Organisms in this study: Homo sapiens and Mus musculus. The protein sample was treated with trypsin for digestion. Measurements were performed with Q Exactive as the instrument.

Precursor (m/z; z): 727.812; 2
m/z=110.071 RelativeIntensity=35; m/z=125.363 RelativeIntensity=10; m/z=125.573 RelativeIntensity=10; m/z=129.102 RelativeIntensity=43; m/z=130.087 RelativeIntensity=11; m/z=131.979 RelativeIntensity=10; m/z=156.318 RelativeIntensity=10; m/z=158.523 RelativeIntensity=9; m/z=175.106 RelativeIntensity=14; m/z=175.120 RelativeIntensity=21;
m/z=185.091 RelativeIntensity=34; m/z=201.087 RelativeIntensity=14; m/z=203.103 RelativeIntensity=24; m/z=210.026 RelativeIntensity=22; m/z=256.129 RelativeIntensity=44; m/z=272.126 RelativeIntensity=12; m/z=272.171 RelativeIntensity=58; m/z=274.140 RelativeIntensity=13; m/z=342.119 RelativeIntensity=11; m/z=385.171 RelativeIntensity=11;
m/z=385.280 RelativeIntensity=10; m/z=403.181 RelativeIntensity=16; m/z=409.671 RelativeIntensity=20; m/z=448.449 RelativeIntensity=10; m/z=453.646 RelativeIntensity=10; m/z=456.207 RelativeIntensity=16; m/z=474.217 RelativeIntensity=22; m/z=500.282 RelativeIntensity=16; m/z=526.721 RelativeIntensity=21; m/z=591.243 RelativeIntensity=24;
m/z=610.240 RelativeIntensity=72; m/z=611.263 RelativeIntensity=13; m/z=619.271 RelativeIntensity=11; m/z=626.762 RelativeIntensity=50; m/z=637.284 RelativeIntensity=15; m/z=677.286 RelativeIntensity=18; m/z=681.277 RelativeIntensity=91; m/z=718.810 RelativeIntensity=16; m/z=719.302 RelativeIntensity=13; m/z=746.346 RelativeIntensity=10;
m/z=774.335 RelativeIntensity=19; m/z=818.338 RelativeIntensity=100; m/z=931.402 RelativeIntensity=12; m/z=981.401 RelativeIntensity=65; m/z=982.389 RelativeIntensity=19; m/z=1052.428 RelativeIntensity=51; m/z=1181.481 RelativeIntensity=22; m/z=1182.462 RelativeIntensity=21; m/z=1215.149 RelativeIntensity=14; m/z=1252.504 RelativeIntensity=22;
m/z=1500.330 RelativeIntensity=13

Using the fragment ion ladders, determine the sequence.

Charge 2+ and m/z 727.812 put the neutral mass of the precursor at 1453.609 Da.

The y-ion series, read from the C-terminus, with a start of 19.018 (water plus a proton):
y1 175.120: +156.102 = R
y? 610.240: +435.120 = an unresolved gap
y? 681.277: +71.037 = A
y? 818.338: +137.061 = H
y? 981.401: +163.063 = Y
y? 1052.428: +71.027 = A
y? 1181.481: +129.053 = E
y? 1252.504: +71.023 = A
From the final y ion to the full peptide (MH+): 202.11 = maybe T + T

b ladder, read from the N-terminal end, beginning with a proton (1.007):
b2 203.103: +202.096 = perhaps A + M, or T + T (order unknown)
b3 274.140: +71.037 = A
b4 403.181: +129.041 = E
b5 474.217: +71.036 = A
b6 637.284: +163.067 = Y
b7 774.335: +137.051 = H

That gives {202.096}AEAYHA{435.120}R; these steps do not settle the rest.

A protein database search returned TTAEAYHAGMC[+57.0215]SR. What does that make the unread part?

202.096 = TT (calculated 202.095)
435.120 = GMC[+57.0215]S (calculated 435.125)
Whole peptide: calculated 1453.608 Da, measured 1453.609.

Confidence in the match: confident
Identified fragments: 110.071 Imm-H, 175.106 a2, 175.120 y1, 185.091 b2-H2O, 201.087 int AE, 203.103 b2, 256.129 b3-H2O, 272.126 int AEA, 274.140 b3, 385.171 b4-H2O, 403.181 b4, 409.671 y7++, 456.207 b5-H2O, 474.217 b5, 526.721 y9++, 591.243 y10++, 610.240 y5, 619.271 b6-H2O, 626.762 y11++, 637.284 b6, 677.286 y12++, 681.277 y6, 718.810 precursor-H2O++, 719.302 precursor-NH3++, 746.346 a7, 774.335 b7, 818.338 y7, 981.401 y8, 1052.428 y9, 1181.481 y10, 1252.504 y11